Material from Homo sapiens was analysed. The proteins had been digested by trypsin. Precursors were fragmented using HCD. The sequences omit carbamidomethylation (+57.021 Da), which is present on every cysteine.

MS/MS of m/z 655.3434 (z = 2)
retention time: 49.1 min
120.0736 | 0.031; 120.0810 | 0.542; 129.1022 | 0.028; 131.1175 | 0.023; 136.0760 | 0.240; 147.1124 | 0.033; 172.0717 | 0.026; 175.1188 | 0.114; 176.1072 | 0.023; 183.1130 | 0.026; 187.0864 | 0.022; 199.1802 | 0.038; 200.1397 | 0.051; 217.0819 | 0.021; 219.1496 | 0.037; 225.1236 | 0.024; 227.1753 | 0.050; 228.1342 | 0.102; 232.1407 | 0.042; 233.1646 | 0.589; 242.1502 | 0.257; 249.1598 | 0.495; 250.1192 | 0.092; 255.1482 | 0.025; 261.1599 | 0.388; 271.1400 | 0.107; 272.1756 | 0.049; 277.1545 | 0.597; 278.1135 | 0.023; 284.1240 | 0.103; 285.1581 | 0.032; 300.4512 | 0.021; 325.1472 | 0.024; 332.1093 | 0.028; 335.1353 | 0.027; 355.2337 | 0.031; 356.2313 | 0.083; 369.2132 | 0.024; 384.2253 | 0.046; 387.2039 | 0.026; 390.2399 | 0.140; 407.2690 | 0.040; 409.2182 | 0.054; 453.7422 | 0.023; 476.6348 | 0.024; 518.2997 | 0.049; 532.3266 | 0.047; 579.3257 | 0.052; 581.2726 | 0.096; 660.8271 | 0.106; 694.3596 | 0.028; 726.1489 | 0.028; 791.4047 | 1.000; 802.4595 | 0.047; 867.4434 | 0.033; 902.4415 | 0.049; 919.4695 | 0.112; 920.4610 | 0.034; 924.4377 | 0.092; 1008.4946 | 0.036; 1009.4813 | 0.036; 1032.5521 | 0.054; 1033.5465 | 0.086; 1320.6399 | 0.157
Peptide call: YLLQPLGDFSR at M+1 (0.85); else none of these (0.15)
Modifications: none
Chemical formula: C61H93N15O17
Monoisotopic mass: 1307.6874 Da
Matched intensity: 58%
Protein match: Protein MON2 homolog (MON2, Q7Z3U7)
Organism: Homo sapiens
Measured neutral mass: 1308.672 Da (M+1 peak)
Order not fixed by the main ion series: Y1-L2, G7-D8, F9-S10
What each peak is:
ion	m/z
immonium F	120.0810
immonium Y	136.0760
y1	175.1188
int LL-CO	199.1802
int LL	227.1753
int LQ	242.1502
a2	249.1598
b2	277.1545
int LLQ	355.2337
y7-H2O++	387.2039
b3	390.2399
y3	409.2182
b4	518.2997
y5	581.2726
y6	694.3596
y7	791.4047
y8-NH3	902.4415
y8	919.4695
y9	1032.5521
y9 iso1	1033.5465